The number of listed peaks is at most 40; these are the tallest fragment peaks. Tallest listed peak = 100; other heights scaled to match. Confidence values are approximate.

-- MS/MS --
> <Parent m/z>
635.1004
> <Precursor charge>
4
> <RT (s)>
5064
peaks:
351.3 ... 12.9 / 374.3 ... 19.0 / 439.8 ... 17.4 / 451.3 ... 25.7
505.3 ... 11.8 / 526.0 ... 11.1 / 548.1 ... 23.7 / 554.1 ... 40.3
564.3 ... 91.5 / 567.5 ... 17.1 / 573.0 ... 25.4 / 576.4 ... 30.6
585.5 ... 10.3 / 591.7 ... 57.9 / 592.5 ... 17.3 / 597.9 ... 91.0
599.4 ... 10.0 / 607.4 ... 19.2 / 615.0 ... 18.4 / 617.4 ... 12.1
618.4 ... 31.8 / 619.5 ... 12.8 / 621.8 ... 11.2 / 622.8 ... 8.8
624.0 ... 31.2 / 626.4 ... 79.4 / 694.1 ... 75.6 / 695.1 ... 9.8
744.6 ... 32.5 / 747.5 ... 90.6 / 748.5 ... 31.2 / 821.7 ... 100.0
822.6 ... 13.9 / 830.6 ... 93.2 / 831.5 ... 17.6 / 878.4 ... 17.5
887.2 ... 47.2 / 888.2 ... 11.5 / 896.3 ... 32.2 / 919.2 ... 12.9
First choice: [+304.2071]-ISIEMN[+0.9840]GTLEDQLSHLK[+304.2071]
ID confidence: 95%
Modifications: a TMTpro tag on the N-terminus, deamidation on N6 and a TMTpro tag on K17 | Explained intensity: 62% | Bonds covered: 10 of 16 | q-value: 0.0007 | Taxon: Homo sapiens | Order taken from the database: I1-S2, N6-G7, L9-E10, D11-S14
Fragment annotation: 830.6 = y(12) 2+; 564.3 = y(2); 597.9 = y(13) 3+; 747.5 = b(4); 694.1 = y(9) 2+; 554.1 = y(12) 3+; 744.6 = y(10) 2+; 896.3 = y(13) 2+; 618.4 = b(3); 624.0 = b(9)-H2O 2+; 748.5 = b(4) iso1; 576.4 = b(8) 2+; 451.3 = y(1); 573.0 = y(7) 2+; 878.4 = b(5); 567.5 = b(8)-H2O 2+; 351.3 = y(3) 2+; 919.2 = b(14) 2+; 619.5 = b(3) iso1; 505.3 = b(2); 526.0 = b(7) 2+

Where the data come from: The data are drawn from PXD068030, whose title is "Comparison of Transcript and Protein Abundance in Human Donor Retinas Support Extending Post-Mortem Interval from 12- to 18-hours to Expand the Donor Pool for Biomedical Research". The biological material was derived from Homo sapiens. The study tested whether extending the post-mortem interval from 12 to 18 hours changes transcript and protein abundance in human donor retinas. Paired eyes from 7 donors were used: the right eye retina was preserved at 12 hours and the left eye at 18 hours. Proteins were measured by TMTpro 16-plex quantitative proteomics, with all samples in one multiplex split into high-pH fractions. Cleaved with trypsin. The instrument was Orbitrap Eclipse, and the fragmentation method was CID. MS2 resolution: low (0.5 m/z tolerance).